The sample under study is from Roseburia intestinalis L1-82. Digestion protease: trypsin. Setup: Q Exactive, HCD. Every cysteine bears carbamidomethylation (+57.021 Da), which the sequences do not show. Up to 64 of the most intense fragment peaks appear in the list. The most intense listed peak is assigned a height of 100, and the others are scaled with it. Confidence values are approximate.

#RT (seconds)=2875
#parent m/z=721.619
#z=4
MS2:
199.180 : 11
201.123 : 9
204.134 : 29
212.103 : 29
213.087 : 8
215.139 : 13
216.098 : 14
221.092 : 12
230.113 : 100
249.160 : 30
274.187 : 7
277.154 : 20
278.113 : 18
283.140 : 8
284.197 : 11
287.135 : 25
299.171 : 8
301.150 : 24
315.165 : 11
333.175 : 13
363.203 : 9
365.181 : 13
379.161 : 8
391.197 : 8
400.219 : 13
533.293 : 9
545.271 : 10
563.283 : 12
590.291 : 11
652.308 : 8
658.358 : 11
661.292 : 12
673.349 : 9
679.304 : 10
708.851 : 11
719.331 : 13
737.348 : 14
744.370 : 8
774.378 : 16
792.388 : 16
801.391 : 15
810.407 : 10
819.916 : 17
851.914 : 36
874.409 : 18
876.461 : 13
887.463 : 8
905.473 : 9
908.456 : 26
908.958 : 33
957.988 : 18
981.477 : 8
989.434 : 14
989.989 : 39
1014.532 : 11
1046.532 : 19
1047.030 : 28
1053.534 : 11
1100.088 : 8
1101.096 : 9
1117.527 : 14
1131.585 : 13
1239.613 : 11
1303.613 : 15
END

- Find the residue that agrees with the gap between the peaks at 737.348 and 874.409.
  Measured gap 137.061 versus residue mass 137.059: a match to histidine (H).

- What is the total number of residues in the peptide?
  Peptide length = 26 residues.

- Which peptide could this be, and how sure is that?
  TQATGYGLLYLTNALWKDHGM(+15.99)SLEGK
Posterior probability: 99%

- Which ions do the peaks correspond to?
  201.12: int. SL
204.13: y2
212.10: b2-H2O
213.09: b2-NH3
215.14: int. LT
216.10: int. TN
221.09: int. GY
230.11: b2
249.16: int. LY-CO
277.15: int. LY
278.11: int. GYG
283.14: b3-H2O
284.20: int. GLL
287.14: int. TNA
299.17: int. NAL
301.15: b3
315.17: y3-H2O
333.18: y3
379.16: int. TGYG
391.20: int. GYGL
400.22: int. LTNA
533.29: y5
652.31: y11 2+
661.29: b7-H2O
673.35: y7-CH4SO
679.30: b7
708.85: y12 2+
737.35: y7
744.37: y13 2+
774.38: b8-H2O
792.39: b8
801.39: y14 2+
810.41: y8-CH4SO
819.92: y15-CH4SO 2+
851.91: y15 2+
874.41: y8
876.46: y16-CH4SO 2+
887.46: b9-H2O
905.47: b9
908.46: y16 2+
908.96: y16 2+ isotope
957.99: y17-CH4SO 2+
981.48: y17-NH3 2+
989.43: y9
989.99: y17 2+
1014.53: y18-CH4SO 2+
1046.53: y18 2+
1047.03: y18 2+ isotope
1053.53: y10-CH4SO
1117.53: y10
1131.59: y20 2+
1239.61: y11-CH4SO
1303.61: y11

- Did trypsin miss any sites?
  Missed sites: 1, after K17.